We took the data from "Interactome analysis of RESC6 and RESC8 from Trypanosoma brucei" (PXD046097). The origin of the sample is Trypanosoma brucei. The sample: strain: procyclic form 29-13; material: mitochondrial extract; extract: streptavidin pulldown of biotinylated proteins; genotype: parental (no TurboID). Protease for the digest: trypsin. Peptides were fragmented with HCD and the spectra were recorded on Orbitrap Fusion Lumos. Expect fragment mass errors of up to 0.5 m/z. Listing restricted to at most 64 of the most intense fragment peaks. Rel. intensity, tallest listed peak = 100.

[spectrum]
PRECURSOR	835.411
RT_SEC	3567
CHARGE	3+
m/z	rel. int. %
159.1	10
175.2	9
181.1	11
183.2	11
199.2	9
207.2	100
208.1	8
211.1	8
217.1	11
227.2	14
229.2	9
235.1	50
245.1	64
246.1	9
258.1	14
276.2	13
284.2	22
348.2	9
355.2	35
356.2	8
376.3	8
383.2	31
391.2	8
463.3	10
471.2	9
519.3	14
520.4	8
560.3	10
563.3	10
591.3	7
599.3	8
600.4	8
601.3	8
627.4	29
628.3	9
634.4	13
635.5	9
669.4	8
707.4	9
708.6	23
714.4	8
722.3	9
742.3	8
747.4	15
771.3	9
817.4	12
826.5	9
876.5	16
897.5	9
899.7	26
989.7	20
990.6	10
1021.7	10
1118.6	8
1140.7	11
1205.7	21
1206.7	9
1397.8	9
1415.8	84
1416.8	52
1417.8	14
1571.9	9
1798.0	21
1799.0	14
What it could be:
1) SFLDPM[Oxidation]PEGVPLSELELDKDEK	99%
Chemical formula: C110H174N24O40S
Bond coverage: 16 of 21
Observed mass: 2503.211 Da
Stretches of unproven order: S1-F2, P7-E8, G9-V10, P11-L12, E21-K22
Labelled peaks:
  207.2 a2
  1415.8 y12
  1416.8 y12 isotope
  235.1 b2
  899.7 y16^2+
  708.6 y12^2+
  1205.7 y10
  1798.0 y16
  989.7 y8
  876.5 y7
  747.4 y6
  519.3 y4
  1799.0 y16 isotope
  258.1 y2-18
  634.4 y5
  276.2 y2
  217.1 b2-18
  560.3 b5
  990.6 y8 isotope
  1021.7 y18^2+
  463.3 b4
  707.4 b6
  1397.8 y12-18
  348.2 b3
  1206.7 y10 isotope
  1571.9 y14
  600.4 y16^3+
  391.2 y3
  1118.6 y9